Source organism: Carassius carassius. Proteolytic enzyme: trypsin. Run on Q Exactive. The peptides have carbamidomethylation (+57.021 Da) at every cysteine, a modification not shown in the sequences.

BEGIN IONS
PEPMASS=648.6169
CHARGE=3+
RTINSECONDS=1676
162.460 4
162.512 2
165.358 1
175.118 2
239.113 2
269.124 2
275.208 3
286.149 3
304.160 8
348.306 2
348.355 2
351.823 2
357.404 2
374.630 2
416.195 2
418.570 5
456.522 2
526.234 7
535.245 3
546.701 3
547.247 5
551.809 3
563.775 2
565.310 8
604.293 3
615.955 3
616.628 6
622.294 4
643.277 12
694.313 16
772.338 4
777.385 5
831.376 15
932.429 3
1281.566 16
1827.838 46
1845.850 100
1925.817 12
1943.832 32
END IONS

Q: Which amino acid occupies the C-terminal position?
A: That is arginine (R).

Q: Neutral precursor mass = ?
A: First m/z − 1.00728, then × 3: 1942.829 Da.

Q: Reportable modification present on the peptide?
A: Yes, the peptide has phosphorylation on S5.

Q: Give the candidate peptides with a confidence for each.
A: {"ERLPS[Phospho]PDHTHFGGEER": 0.99}

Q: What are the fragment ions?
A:
1943.832: prec
1281.566: y11
694.313: y6
831.376: y7
304.160: y2
565.310: b5-H3PO4
526.234: y9-H2O++
777.385: b7-H3PO4
547.247: y5
615.955: prec-H3PO4+++
932.429: y8
535.245: y9++
286.149: b2
416.195: y7++
175.118: y1
269.124: b2-NH3

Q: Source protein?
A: BCLAF1 and THRAP3 family member 3-like (LOC113066215, A0A6P6MCY0, Carassius auratus), residues 109 to 124.

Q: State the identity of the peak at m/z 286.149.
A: The ion at m/z 286.149 is b2, corresponding to the first 2 residues (ER), charge 1+.